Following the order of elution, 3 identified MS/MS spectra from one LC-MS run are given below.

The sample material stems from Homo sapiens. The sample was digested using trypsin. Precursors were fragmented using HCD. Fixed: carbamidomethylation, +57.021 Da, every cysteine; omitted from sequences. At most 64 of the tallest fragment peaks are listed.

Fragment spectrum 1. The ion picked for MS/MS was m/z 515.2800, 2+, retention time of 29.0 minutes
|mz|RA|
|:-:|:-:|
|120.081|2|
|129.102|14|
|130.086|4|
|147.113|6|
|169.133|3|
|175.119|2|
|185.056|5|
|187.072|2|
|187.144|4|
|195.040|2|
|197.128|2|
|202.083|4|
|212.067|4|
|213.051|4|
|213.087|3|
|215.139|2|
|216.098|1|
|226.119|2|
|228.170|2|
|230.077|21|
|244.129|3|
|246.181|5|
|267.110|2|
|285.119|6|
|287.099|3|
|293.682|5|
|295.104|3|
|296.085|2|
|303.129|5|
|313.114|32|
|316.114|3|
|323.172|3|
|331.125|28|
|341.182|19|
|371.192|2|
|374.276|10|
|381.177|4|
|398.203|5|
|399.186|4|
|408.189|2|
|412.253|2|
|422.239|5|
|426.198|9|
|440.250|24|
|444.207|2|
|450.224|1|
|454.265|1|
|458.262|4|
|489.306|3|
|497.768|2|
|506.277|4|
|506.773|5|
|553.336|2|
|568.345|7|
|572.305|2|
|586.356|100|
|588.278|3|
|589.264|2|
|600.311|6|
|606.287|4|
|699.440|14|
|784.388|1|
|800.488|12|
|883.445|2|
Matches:
1. DNTIPDKVK (strong)
Peak assignments: 129.102 [y1-H2O], 130.086 [y1-NH3], 147.113 [y1], 187.144 [int TI-CO], 197.128 [int TI-H2O], 202.083 [a2], 212.067 [b2-H2O], 213.051 [b2-NH3], 213.087 [int PD], 215.139 [int TI], 216.098 [int NT], 228.170 [y2-H2O], 230.077 [b2], 244.129 [int DK], 246.181 [y2], 293.682 [y5²⁺], 303.129 [a3], 313.114 [b3-H2O], 331.125 [b3], 341.182 [int PDK], 374.276 [y3], 426.198 [b4-H2O], 440.250 [int PDKV], 444.207 [b4], 454.265 [int IPDK], 489.306 [y4], 506.277 [precursor-H2O²⁺], 506.773 [precursor-NH3²⁺], 568.345 [y5-H2O], 586.356 [y5], 699.440 [y6], 784.388 [b7], 800.488 [y7], 883.445 [b8]

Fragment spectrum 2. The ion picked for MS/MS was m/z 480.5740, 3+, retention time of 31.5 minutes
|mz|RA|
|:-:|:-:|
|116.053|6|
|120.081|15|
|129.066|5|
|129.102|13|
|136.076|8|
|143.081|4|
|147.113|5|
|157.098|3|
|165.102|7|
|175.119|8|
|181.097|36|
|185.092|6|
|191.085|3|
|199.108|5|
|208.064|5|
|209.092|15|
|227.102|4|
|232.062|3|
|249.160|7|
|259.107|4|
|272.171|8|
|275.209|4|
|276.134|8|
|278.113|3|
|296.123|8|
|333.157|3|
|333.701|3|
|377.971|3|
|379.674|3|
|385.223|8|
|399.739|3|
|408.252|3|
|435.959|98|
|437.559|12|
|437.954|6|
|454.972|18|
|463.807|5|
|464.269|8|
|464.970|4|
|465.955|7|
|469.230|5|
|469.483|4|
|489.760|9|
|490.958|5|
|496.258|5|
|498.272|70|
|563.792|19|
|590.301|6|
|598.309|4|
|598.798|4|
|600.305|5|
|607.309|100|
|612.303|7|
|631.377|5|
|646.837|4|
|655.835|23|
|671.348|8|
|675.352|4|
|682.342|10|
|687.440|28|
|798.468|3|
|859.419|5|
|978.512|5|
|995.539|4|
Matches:
1. [Acetyl]-SPSMPENLNRPR (very strong)
Peak assignments: 157.098 [int PS-CO], 175.119 [y1], 185.092 [int PS], 199.108 [a2], 209.092 [b2-H2O], 227.102 [b2], 272.171 [y2], 296.123 [b3-H2O], 385.223 [y6²⁺], 437.559 [y11³⁺], 489.760 [y8-NH3²⁺], 498.272 [y8²⁺], 563.792 [y9²⁺], 598.309 [y10-H2O²⁺], 598.798 [y10-NH3²⁺], 607.309 [y10²⁺], 655.835 [y11²⁺], 978.512 [y8-NH3], 995.539 [y8]

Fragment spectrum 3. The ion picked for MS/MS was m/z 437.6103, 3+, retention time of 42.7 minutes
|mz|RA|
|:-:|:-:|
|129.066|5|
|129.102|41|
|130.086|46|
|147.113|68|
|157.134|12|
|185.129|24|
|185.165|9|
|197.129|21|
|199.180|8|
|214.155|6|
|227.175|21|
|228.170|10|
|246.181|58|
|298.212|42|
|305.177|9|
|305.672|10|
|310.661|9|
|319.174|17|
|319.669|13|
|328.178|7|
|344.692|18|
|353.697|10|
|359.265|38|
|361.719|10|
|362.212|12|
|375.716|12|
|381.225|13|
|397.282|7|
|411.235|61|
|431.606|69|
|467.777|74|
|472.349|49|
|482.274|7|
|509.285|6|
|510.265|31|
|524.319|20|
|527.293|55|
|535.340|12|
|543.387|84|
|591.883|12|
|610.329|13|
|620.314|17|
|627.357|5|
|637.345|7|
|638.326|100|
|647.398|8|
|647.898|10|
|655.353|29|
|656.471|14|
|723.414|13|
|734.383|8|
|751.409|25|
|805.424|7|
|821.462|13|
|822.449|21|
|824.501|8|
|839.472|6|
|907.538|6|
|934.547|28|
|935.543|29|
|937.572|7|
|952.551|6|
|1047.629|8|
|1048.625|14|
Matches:
1. QLREQIALLVK (very strong)
Peak assignments: 129.102 [y1-H2O], 130.086 [y1-NH3], 147.113 [y1], 157.134 [int IA-CO], 185.129 [int IA], 199.180 [int LL-CO], 214.155 [a2], 227.175 [int LL], 228.170 [y2-H2O], 246.181 [y2], 298.212 [int IAL], 319.174 [b5-H2O²⁺], 319.669 [b5-NH3²⁺], 328.178 [b5²⁺], 359.265 [y3], 375.716 [b6-H2O²⁺], 381.225 [b3-NH3], 397.282 [int ALLV], 411.235 [b7-H2O²⁺], 431.606 [precursor-H2O³⁺], 467.777 [b8-H2O²⁺], 472.349 [y4], 509.285 [b4-H2O], 510.265 [b4-NH3], 524.319 [b9-H2O²⁺], 527.293 [b4], 535.340 [y9²⁺], 543.387 [y5], 591.883 [y10²⁺], 627.357 [a5], 637.345 [b5-H2O], 638.326 [b5-NH3], 655.353 [b5], 656.471 [y6], 751.409 [b6-NH3], 821.462 [b7-H2O], 822.449 [b7-NH3], 839.472 [b7], 934.547 [b8-H2O], 935.543 [b8-H2O M+1], 952.551 [b8], 1047.629 [b9-H2O]